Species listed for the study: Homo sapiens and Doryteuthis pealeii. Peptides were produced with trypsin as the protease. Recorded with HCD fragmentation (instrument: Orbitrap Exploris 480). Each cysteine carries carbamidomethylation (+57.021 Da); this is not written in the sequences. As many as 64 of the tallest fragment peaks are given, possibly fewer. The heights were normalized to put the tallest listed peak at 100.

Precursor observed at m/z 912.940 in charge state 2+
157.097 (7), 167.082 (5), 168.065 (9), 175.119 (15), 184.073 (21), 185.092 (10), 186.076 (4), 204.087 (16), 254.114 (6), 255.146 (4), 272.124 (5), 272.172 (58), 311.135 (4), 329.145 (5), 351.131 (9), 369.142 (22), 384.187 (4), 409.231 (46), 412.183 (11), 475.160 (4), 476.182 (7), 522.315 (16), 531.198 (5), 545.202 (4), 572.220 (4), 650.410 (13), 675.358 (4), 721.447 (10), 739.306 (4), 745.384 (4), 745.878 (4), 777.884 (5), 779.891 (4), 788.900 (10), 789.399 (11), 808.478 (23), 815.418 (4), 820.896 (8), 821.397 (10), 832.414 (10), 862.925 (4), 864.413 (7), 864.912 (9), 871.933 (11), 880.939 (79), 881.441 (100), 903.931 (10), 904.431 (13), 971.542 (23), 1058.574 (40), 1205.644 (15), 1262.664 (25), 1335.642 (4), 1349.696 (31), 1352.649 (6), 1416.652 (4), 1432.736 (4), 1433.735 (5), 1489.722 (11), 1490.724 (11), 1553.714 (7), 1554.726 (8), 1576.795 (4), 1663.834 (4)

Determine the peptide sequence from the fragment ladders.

Converting the precursor at m/z 912.940 (2+) to neutral mass gives 1823.865 Da.

Stepping through the y ions from the C-terminus, beginning from water plus a proton (19.018):
y1 175.119: +156.101 = R
y2 272.172: +97.053 = P
y3 409.231: +137.059 = H
y4 522.315: +113.084 = L/I
y5 650.410: +128.095 = K
y6 721.447: +71.037 = A
y7 808.478: +87.031 = S
y8 971.542: +163.064 = Y
y9 1058.574: +87.032 = S
y10 1205.644: +147.070 = F
y11 1262.664: +57.020 = G
y12 1349.696: +87.032 = S
Difference between MH+ and the last y ion: 475.18 = a gap (residues unknown)

Beginning at a proton (1.007), read the b ions from the N-terminus:
b2 185.092: +184.085 = possibly P + S
b3 272.124: +87.032 = S
b4 329.145: +57.021 = G
b5 476.182: +147.037 = M(+15.99)
b? 1416.652: +940.470 = a gap (residues unknown)
b? 1553.714: +137.062 = H
From the last b ion up to MH+ less water: 253.15 = possibly P + R

Putting the steps together: [184.085]SGM[Oxidation]SGFSYSAKLHPR. This is not a full sequence. L stands for leucine or isoleucine, which have the same mass.

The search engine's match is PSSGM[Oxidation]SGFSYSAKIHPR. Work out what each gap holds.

- PS: calculated 184.085, observed 184.085
Peptide mass: 1823.862 Da (calculated).

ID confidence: 0.99
Interpreted peaks: a2 at 157.097, b2-18 at 167.082, y1 at 175.119, b2 at 185.092, b3-18 at 254.114, y2-17 at 255.146, b3 at 272.124, y2 at 272.172, b4-18 at 311.135, b4 at 329.145, y3 at 409.231, b5-64 at 412.183, b5 at 476.182, y4 at 522.315, b6-18 at 545.202, y5 at 650.410, y12^2 at 675.358, y6 at 721.447, y15-64^2 at 788.900, y15-64^2 iso1 at 789.399, y7 at 808.478, y15^2 at 820.896, y15^2 iso1 at 821.397, y16-64^2 at 832.414, y16^2 at 864.413, y16^2 iso1 at 864.912, p-64^2 at 880.939, p-64^2 iso1 at 881.441, p-18^2 at 903.931, p-17^2 at 904.431, y8 at 971.542, y9 at 1058.574, y10 at 1205.644, y11 at 1262.664, y12 at 1349.696, b14-64 at 1352.649, b14 at 1416.652, y13-64 at 1432.736, y13-64 iso1 at 1433.735, b15 at 1553.714, b15 iso1 at 1554.726, y15-64 at 1576.795